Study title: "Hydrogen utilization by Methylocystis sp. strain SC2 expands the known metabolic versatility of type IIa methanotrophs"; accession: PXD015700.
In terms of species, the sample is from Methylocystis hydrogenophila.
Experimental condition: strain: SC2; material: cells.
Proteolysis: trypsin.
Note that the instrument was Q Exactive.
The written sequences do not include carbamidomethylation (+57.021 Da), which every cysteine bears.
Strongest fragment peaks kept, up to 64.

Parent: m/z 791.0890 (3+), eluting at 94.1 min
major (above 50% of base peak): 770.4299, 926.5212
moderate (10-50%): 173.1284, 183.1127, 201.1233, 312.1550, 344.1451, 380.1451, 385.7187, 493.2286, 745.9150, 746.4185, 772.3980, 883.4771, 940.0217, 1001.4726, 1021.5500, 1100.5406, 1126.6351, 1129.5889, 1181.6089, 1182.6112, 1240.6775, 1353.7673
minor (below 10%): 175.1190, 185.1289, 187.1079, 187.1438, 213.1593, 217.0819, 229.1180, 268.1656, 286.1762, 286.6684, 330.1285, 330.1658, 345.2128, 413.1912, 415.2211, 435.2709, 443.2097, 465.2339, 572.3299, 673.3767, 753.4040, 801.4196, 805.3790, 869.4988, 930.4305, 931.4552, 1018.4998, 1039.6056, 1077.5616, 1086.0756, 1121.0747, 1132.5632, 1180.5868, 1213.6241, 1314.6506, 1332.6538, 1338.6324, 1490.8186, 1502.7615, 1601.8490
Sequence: ISEYIFQHLNSIGVPTHFIR [firm, 99%]
Source protein: Phosphoribosylaminoimidazole-succinocarboxamide synthase (purC, A0A3G8M972); Protein positions: 63-82; Observed mass: 2370.245 Da
Assigned peaks:
m/z 175.1190: y1+
m/z 435.2709: y3+
m/z 572.3299: y4+
m/z 286.6684: y4++
m/z 673.3767: y5+
m/z 770.4299: y6+
m/z 385.7187: y6++
m/z 869.4988: y7+
m/z 926.5212: y8+
m/z 1039.6056: y9+
m/z 1126.6351: y10+
m/z 1240.6775: y11+
m/z 1353.7673: y12+
m/z 1490.8186: y13+
m/z 745.9150: y13++
m/z 883.4771: y15++
m/z 940.0217: y16++
m/z 1021.5500: y17++
m/z 1086.0756: y18++
m/z 1129.5889: y19++
m/z 201.1233: b2+
m/z 330.1658: b3+
m/z 493.2286: b4+
m/z 1018.4998: b8+
m/z 1332.6538: b11+
m/z 1502.7615: b13+
m/z 801.4196: b14++
m/z 753.4040: y6-NH3+
m/z 1077.5616: y18-NH3++
m/z 1121.0747: y19-NH3++
m/z 183.1127: b2-H2O+
m/z 312.1550: b3-H2O+
m/z 1001.4726: b8-NH3+
m/z 1314.6506: b11-H2O+
m/z 173.1284: a2+
m/z 465.2339: a4+
m/z 217.0819: internal SE
m/z 380.1451: internal SEY
m/z 413.1912: internal FQH
m/z 746.4185: y13++ M+1